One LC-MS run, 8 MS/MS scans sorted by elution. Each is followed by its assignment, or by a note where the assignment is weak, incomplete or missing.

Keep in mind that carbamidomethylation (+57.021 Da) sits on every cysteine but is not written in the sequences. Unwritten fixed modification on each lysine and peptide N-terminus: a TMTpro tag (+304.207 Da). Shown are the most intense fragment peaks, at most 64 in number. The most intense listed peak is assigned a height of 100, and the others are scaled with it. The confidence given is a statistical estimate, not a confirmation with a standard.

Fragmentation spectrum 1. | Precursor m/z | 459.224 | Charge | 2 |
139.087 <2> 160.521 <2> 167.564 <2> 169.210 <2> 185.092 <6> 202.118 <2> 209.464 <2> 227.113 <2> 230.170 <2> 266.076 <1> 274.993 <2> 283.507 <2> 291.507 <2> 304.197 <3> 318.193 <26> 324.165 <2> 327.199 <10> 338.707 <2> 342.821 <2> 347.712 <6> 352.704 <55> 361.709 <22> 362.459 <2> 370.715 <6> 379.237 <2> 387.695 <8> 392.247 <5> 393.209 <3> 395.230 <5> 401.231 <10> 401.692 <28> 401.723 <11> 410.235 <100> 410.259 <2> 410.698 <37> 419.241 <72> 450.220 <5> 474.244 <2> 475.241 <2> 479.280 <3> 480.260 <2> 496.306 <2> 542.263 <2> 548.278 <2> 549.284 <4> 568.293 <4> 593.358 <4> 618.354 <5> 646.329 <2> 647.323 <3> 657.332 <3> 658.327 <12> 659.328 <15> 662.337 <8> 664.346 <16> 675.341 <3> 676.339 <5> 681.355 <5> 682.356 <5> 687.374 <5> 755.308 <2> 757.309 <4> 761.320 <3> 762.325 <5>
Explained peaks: -
What it could be: no peptide assigned

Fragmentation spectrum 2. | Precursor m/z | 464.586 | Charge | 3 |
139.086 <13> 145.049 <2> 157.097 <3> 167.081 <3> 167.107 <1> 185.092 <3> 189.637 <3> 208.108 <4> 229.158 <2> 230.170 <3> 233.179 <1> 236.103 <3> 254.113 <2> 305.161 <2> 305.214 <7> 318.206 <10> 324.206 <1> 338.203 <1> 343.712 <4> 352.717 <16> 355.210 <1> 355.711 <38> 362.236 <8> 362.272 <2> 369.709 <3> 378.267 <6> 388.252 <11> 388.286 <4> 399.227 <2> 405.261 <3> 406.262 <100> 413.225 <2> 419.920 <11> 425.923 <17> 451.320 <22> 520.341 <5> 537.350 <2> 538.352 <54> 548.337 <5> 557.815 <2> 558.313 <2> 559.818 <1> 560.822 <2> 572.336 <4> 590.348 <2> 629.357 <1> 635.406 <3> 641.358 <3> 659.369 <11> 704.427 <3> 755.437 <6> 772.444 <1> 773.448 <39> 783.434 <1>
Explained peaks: 451.320 -> y1, 538.352 -> y2, 635.406 -> y3, 318.206 -> y3^2+, 406.262 -> b1, 590.348 -> b3, 520.341 -> y2-H2O, 704.427 -> y4-H3PO4, 352.717 -> y4-H3PO4^2+, 572.336 -> b3-H2O, 659.369 -> b4-H3PO4, 378.267 -> a1, 157.097 -> PS-CO internal, 167.081 -> PS-H2O internal, 185.092 -> PS internal, 305.214 -> intact tag
What it could be:
* TPSS(+79.97)PSK (secure, 98%)

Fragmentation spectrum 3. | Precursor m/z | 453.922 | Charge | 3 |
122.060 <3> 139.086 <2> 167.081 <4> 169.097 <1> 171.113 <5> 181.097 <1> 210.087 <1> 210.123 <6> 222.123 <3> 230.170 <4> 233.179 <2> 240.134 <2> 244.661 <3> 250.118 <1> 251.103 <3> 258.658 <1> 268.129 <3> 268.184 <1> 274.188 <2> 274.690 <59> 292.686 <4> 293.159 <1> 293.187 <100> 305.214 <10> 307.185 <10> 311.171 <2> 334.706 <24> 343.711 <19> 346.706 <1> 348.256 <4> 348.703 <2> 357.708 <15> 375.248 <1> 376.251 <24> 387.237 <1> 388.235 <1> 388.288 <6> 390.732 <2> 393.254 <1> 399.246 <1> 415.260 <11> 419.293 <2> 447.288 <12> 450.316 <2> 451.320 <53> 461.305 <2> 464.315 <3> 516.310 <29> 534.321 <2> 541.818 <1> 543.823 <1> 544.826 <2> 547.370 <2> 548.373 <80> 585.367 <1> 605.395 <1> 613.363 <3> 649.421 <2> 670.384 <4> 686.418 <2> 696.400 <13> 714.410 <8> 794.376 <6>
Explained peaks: 451.320 -> y1, 548.373 -> y2, 274.690 -> y2^2+, 649.421 -> y3, 376.251 -> b1, 447.288 -> b2, 516.310 -> b3-H3PO4, 613.363 -> b4-H3PO4, 714.410 -> b5-H3PO4, 794.376 -> b5-H2O, 348.256 -> a1, 419.293 -> a2, 305.214 -> intact tag
What it could be:
* AAS(+79.97)PTPK (probable, 95%)

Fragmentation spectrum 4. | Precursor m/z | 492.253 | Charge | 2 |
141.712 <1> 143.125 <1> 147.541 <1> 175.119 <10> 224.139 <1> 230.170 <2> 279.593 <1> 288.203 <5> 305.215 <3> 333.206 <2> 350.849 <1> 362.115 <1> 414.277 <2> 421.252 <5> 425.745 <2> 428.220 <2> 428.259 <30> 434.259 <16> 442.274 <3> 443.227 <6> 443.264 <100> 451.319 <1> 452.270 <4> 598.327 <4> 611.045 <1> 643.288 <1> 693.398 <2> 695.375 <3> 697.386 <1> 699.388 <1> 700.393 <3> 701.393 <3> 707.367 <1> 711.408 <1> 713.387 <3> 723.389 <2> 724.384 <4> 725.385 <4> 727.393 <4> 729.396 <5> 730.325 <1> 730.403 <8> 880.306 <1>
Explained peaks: -
What it could be: none found

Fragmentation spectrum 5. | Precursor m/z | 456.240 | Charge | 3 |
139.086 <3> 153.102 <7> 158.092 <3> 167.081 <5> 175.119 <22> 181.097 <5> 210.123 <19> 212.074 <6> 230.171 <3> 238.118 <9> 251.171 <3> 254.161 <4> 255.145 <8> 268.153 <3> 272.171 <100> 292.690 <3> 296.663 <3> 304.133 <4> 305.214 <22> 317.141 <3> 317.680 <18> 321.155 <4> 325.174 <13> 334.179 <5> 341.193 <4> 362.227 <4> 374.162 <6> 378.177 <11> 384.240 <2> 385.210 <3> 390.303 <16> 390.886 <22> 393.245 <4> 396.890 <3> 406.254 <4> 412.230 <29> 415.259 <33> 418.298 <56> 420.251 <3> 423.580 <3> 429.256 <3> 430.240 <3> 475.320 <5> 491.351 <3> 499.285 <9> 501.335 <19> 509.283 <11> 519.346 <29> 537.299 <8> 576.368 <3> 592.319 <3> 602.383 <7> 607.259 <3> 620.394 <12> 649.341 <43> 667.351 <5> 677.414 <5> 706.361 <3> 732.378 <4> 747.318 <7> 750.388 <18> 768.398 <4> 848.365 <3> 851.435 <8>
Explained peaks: 175.119 -> y1, 607.259 -> y5, 304.133 -> y5^2+, 317.141 -> y8^3+, 418.298 -> b1, 158.092 -> y1-NH3, 341.193 -> y3-H3PO4, 412.230 -> y4-H3PO4, 509.283 -> y5-H3PO4, 255.145 -> y5-H3PO4^2+, 851.435 -> y8-H3PO4, 390.303 -> a1, 519.346 -> a2, 423.580 -> parent-H3PO4^3+, 305.214 -> intact tag
What it could be:
* LENVPAPS(+79.97)R (favoured, 75%)
* another sequence or form (outside chance, 25%)

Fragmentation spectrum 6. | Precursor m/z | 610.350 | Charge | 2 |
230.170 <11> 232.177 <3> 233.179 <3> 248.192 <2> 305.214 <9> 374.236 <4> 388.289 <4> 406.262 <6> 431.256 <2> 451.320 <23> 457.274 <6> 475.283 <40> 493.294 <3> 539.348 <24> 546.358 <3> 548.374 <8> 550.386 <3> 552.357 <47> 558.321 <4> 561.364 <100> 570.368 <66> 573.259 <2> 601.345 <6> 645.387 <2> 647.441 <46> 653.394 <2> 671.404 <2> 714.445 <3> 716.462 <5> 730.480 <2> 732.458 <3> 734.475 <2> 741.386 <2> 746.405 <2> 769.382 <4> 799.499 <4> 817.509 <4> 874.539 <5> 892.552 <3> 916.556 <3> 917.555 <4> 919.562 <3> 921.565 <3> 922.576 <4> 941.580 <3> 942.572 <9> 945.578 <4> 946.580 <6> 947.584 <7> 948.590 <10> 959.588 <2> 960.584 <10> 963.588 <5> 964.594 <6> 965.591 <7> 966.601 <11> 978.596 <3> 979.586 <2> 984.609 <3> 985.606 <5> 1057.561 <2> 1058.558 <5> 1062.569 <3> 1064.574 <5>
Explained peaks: -
What it could be: unassigned

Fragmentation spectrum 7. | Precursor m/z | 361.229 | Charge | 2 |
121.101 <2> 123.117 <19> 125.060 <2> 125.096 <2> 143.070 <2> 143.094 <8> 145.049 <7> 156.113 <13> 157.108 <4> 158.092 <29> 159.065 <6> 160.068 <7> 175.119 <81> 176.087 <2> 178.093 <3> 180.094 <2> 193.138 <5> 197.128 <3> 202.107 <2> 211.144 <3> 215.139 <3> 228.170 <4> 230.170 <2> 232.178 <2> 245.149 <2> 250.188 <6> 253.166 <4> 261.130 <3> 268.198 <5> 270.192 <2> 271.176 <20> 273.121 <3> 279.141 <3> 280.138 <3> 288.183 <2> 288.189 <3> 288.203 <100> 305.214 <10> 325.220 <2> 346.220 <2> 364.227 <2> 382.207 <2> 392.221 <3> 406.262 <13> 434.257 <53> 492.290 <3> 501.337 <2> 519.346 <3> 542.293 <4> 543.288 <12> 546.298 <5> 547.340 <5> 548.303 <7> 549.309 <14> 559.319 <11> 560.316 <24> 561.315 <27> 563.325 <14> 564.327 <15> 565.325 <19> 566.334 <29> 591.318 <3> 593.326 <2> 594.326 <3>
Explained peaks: -
What it could be: unknown

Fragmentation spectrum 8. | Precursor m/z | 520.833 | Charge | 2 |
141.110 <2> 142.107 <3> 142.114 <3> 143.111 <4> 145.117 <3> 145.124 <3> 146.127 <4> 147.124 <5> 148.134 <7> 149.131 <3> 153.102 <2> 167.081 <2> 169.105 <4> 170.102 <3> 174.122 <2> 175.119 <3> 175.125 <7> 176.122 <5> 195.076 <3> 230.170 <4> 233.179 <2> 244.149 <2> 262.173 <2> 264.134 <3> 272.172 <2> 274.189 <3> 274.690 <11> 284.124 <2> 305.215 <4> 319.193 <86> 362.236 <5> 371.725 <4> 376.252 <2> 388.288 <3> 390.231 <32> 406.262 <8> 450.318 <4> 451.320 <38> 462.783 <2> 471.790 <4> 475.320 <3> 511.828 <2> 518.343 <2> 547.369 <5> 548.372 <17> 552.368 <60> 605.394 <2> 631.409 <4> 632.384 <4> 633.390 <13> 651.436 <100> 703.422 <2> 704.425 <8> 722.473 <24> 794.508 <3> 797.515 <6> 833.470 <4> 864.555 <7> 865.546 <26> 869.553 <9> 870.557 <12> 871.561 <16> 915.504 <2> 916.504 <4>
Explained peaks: -
What it could be: unidentified

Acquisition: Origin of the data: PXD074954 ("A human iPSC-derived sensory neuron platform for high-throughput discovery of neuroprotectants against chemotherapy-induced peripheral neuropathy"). The specimen is from Homo sapiens. The study builds a human iPSC-derived sensory neuron model of paclitaxel-induced axon degeneration and screens kinase inhibitors for neuroprotection, identifying STE20 kinases (MAP4K4, MINK1, TNIK) as targets. This dataset holds the 24 high-pH reversed-phase fractions of one TMTpro 18plex phosphoproteome multiplex, in which the compared conditions are mixed within each run. The sample: run type: fraction series; extract: Fe-NTA phosphopeptide enrichment; fraction: 10. The proteins were cleaved with trypsin. Acquired on Orbitrap Ascend with HCD.